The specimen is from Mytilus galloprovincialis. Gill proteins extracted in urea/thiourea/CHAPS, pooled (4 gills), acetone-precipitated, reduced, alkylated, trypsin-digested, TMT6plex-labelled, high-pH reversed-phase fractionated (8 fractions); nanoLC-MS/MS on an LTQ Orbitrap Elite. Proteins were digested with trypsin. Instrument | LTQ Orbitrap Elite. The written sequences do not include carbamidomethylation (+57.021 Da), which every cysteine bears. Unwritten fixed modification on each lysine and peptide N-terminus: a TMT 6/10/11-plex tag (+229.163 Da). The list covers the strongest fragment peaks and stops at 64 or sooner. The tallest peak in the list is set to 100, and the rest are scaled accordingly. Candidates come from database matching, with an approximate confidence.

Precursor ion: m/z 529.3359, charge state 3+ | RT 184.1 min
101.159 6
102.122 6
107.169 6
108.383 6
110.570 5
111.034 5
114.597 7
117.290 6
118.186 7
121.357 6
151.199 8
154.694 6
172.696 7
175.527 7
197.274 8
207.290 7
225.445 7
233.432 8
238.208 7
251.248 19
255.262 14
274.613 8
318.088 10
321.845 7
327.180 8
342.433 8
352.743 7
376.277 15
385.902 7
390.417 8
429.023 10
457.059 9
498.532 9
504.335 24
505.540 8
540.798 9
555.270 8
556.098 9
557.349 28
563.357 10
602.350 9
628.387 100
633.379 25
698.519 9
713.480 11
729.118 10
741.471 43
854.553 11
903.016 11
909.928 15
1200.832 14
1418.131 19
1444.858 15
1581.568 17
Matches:
- DVLAILVEQK	high
Mods: only the fixed ones
Molecular formula: C67[13C]8H130N14[15N]2O20
Calculated monoisotopic mass: 1584.9856 Da
Precursor mass error: +0.1 ppm
Share of listed intensity explained: 40%
Bond coverage: 7 of 9
Source protein: Dynein heavy chain, axonemal (MGAL_10B002920, A0A8B6BVQ6)
Location: 1239-1248
Species: Mytilus galloprovincialis
Stretches of unproven order: D1-L3
Peak labels: 628.387: b4; 741.471: b5; 557.349: b3; 633.379: y3; 504.335: y2; 376.277: y1; 854.553: b6; 713.480: a5; 563.357: y8-NH3++